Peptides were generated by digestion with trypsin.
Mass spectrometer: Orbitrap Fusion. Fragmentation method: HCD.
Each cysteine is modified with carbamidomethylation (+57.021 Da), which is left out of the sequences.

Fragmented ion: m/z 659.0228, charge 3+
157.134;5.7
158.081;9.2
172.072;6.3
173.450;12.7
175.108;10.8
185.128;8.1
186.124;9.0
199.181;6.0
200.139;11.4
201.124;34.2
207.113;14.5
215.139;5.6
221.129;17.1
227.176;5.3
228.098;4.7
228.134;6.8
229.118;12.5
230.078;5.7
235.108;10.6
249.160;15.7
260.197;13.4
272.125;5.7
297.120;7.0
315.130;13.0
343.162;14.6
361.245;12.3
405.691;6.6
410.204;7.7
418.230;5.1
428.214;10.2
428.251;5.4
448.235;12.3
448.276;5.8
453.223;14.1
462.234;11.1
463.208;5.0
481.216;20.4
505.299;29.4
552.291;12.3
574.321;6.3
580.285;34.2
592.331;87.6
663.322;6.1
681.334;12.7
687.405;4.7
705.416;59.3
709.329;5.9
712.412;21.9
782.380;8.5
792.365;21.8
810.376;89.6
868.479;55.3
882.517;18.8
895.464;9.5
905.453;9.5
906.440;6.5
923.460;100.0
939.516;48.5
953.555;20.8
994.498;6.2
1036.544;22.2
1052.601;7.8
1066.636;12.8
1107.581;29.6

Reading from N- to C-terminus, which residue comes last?
Lysine, i.e. K.

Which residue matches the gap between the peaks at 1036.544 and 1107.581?
A difference of 71.037 is observed; it matches alanine (A), residue mass 71.037.

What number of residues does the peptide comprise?
The peptide is 19 residues long.

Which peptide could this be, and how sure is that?
TGNAHVTEILAYLSGSTLK
Confidence in the match: very strong
Runners-up: none in contention

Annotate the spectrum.
260.197 y2+ +LK | 361.245 y3+ +T | 448.276 y4+ +S | 505.299 y5+ +G | 592.331 y6+ +S | 705.416 y7+ +L | 868.479 y8+ +Y | 939.516 y9+ +A | 1052.601 y10+ +L | 481.216 b5+ | 580.285 b6+ +V | 681.334 b7+ +T | 810.376 b8+ +E | 405.691 b8++ | 923.460 b9+ +I | 462.234 b9++ | 1036.544 b10+ +L | 1107.581 b11+ +A | 574.321 y6-H2O+ | 687.405 y7-H2O+ | 463.208 b5-H2O+ | 663.322 b7-H2O+ | 792.365 b8-H2O+ | 905.453 b9-H2O+ | 906.440 b9-NH3+ | 453.223 a5+ | 552.291 a6+ | 782.380 a8+ | 895.464 a9+ | 157.134 int. LA-CO | 172.072 int. GN | 185.128 int. LA | 199.181 int. IL-CO | 201.124 int. VT | 207.113 int. AY-CO | 215.139 int. TL | 227.176 int. IL | 235.108 int. AY

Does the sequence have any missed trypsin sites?
Missed cleavages: none.

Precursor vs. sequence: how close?
+2.2 ppm, based on a calculated m/z of 659.0213.

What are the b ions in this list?
b5, b6, b7, b8, b9, b10 and b11.

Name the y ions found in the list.
y2, y3, y4, y5, y6, y7, y8, y9 and y10.